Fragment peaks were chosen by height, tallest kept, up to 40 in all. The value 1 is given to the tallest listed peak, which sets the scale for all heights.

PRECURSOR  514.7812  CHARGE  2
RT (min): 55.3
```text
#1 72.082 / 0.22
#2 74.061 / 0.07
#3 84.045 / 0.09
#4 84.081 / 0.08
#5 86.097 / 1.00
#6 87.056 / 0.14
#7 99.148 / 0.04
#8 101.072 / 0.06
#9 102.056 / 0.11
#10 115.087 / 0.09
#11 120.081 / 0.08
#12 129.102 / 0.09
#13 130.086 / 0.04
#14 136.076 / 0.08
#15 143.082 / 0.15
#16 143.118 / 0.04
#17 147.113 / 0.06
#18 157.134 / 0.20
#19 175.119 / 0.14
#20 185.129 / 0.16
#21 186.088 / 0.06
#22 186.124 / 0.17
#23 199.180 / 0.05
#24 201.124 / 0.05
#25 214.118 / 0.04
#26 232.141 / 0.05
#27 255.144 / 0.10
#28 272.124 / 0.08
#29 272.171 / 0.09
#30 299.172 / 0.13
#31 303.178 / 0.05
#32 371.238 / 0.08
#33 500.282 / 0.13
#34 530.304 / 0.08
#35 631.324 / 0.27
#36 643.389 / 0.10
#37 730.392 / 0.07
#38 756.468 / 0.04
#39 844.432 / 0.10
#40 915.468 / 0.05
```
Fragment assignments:
  72.082 V immonium
  84.045 E-H2O immonium
  86.097 L/I immonium
  87.056 N immonium
  102.056 E immonium
  157.134 a2
  175.119 y1
  185.129 b2
  186.088 int(AN)
  186.124 int(NV-CO)
  214.118 int(NV)
  255.144 y2-NH3
  272.171 y2
  299.172 b3
  371.238 y3
  500.282 y4
  631.324 y5
  730.392 y6
  844.432 y7
  915.468 y8
Potential peptides:
1. LANVMEVPR, 0.99
Mods: none; Chemical formula: C44H77N13O13S; Monoisotopic mass: 1027.5485 Da; Error: -0.6 ppm; Bond coverage: 8 of 8; Measured neutral mass: 1027.548 Da; Termini: one end was not made by the enzyme; Residues the ladder does not order: none

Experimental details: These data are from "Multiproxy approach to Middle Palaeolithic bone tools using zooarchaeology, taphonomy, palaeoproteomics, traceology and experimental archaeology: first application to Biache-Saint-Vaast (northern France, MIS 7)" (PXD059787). Middle Palaeolithic bone tools from an archaeological site in northern France were studied with a combined zooarchaeological, taphonomic, palaeoproteomic, use-wear and experimental approach. Palaeoproteomics was used to identify the animal taxa (bovids, rhinoceroses, cervids) chosen as raw material for the tools. Each run is one archaeological bone specimen. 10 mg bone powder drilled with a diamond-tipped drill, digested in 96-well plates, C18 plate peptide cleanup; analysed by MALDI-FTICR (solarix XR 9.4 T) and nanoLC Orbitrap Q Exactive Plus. Protease for the digest: trypsin. The experiment used HCD for fragmentation.